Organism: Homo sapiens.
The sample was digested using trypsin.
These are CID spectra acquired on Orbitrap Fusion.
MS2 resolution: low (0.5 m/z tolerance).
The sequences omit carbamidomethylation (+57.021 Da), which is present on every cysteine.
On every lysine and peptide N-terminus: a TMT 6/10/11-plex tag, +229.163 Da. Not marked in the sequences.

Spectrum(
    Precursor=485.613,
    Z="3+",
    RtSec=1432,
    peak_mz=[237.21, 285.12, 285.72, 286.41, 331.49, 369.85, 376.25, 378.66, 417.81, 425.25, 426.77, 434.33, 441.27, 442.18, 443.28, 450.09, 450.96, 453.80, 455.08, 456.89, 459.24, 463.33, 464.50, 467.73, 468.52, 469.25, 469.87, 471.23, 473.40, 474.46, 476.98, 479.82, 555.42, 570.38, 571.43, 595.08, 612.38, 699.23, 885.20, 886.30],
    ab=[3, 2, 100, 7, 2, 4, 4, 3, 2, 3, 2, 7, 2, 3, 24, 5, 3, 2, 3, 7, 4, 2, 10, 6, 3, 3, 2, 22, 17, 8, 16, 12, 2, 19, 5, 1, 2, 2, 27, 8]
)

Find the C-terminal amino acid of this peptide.
Lysine [K].

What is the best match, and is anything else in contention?
* TPPSSGEPPK: 99%

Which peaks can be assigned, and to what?
285.72,y3^2
885.20,b7
443.28,b7^2
570.38,y3
473.40,y2
479.82,p-H2O^3
886.30,b7 isotope
434.33,b7-H2O^2
571.43,y3 isotope
376.25,y1
237.21,y2^2
612.38,b4